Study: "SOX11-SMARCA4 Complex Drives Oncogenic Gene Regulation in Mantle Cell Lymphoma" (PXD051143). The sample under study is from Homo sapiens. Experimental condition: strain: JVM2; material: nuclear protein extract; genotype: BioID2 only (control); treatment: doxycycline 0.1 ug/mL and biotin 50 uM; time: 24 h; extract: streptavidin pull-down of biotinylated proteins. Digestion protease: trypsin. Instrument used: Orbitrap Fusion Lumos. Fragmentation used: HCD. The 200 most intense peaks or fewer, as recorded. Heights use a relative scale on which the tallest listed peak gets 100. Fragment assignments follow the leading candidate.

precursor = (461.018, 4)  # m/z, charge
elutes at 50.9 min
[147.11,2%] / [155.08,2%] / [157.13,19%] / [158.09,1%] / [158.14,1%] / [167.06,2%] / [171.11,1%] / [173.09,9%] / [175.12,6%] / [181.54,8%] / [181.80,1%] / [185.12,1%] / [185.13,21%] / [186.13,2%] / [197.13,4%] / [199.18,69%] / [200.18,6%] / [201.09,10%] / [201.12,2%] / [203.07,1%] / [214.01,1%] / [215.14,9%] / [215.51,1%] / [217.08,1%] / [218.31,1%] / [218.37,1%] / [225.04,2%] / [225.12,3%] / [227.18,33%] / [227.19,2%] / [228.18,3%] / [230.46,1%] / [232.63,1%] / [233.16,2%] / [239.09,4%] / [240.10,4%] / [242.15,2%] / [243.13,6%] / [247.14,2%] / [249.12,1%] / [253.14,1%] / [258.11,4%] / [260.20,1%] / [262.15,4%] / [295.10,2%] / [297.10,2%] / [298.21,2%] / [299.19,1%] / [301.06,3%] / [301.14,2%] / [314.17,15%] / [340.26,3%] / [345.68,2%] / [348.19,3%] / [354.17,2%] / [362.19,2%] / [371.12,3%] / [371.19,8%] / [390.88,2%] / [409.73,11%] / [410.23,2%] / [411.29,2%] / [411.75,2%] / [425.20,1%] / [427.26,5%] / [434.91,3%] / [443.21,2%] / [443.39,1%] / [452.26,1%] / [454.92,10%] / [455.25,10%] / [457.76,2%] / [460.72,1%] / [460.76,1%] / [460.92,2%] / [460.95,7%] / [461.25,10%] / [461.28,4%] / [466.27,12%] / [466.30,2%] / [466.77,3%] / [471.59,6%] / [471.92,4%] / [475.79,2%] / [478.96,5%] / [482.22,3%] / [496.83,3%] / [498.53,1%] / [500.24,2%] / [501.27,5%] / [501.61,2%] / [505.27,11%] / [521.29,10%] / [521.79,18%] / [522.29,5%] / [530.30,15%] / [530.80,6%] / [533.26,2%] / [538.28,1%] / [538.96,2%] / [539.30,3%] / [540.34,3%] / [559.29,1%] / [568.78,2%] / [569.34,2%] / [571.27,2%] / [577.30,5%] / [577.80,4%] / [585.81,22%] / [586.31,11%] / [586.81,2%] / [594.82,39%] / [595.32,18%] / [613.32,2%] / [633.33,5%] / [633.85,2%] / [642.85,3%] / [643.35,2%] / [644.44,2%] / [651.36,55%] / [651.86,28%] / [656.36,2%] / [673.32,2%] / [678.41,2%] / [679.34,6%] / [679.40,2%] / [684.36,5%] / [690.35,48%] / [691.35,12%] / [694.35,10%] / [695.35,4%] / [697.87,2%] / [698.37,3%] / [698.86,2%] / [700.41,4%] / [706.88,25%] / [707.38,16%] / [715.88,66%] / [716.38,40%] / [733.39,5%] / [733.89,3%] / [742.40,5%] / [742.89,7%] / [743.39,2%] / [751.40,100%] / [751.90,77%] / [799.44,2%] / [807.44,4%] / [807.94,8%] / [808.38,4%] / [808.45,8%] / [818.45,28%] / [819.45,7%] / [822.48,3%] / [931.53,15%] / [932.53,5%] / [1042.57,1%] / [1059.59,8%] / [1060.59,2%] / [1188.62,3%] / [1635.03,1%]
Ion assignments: y1 +R (175.12), y2 +S (262.15), y4 +GK(+58.01) (505.27), y4++ (253.14), y5 +Q (633.33), y6 +G (690.35), y6++ (345.68), y7 +K (818.45), y7++ (409.73), y8 +L (931.53), y8++ (466.27), y9 +Q (1059.59), y9++ (530.30), y10 +E (1188.62), y10++ (594.82), y11++ +L (651.36), y12++ +E (715.88), y13++ +A (751.40), y13+++ (501.27), y14++ +L (807.94), y14+++ (538.96), b2 +IL (227.18), b3 +L (340.26), b4 +A (411.29), b5 +E (540.34), y1-NH3 (158.09), y6-NH3 (673.32), y8-NH3++ (457.76), y9-NH3 (1042.57), y9-H2O++ (521.29), y9-NH3++ (521.79), y10-H2O++ (585.81), y11-NH3++ (642.85), y12-H2O++ (706.88), y13-H2O++ (742.40), y13-NH3++ (742.89), y14-NH3++ (799.44), a2 (199.18), internal-LA-CO (157.13), internal-AE-CO (173.09), internal-LA (185.13), internal-AE (201.09), internal-EL-CO (215.14), internal-EL-H2O (225.12), internal-EQ-H2O (240.10), internal-QL (242.15), internal-EL (243.13), internal-EQ (258.11), internal-LLA (298.21), internal-LAE (314.17), internal-LEQ (371.19), internal-LLAE (427.26), internal-AELE (443.21), internal-ELEQ (500.24), internal-LA-CO M+1 (158.14), internal-LA M+1 (186.13), a2 M+1 (200.18), b2 M+1 (228.18), y7++ M+1 (410.23), y8++ M+1 (466.77), y13+++ M+1 (501.61), y9-NH3++ M+1 (522.29), y9++ M+1 (530.80), y14+++ M+1 (539.30), y10-H2O++ M+1 (586.31), y10-H2O++ M+2 (586.81), y10++ M+1 (595.32), y11-NH3++ M+1 (643.35), y11++ M+1 (651.86), y6 M+1 (691.35), y12-H2O++ M+1 (707.38), y12++ M+1 (716.38), y13-NH3++ M+1 (743.39), y13++ M+1 (751.90), y14++ M+1 (808.45), y7 M+1 (819.45), y8 M+1 (932.53), y9 M+1 (1060.59)
Best hit: ILLAELEQLKGQGK(+58.01)SR (fair, 75%)
Precursor neutral mass: 1840.043 Da